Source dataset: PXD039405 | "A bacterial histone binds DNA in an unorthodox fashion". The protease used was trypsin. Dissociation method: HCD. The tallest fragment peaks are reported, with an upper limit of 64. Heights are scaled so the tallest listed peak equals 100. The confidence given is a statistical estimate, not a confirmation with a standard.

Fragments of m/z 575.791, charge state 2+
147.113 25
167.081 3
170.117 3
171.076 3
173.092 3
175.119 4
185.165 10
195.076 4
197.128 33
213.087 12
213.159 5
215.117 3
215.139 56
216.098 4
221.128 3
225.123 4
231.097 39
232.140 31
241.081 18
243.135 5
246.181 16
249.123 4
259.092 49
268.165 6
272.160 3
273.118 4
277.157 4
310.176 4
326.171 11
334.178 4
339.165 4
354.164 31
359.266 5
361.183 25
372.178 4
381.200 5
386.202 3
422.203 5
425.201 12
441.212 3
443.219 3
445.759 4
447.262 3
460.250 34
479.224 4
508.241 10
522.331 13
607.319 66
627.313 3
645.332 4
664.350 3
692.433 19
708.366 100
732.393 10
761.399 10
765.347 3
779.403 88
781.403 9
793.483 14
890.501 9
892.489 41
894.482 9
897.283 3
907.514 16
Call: EELATFVEGR
Estimated confidence: high, 99%
Other contenders: none found
Modifications: none
Formula: C50H79N13O18
Matched intensity: 60%
Bonds covered: 8 of 9
Protein match: Activator of Hsp90 ATPase homologue 1/2-like C-terminal domain-containing protein (Bd3667, Q6MH87)
Protein positions: 287-296
Marked peaks: 708.366 y6; 779.403 y7; 607.319 y5; 259.092 b2; 892.489 y8; 231.097 a2; 460.250 y4; 354.164 b3-H2O; 232.140 y2; 361.183 y3; 241.081 b2-H2O; 425.201 b4-H2O; 761.399 y7-H2O; 381.200 y7-H2O^2+; 372.178 b3; 175.119 y1; 249.123 int. TF; 173.092 int. AT; 221.128 int. TF-CO
Further peaks fit a co-eluting peptide: EINTGIYIVK, charge 2, m/z 575.33; its peaks: 147.113 y1; 243.135 b2; 246.181 y2; 359.266 y3; 522.331 y4; 692.433 y6; 793.483 y7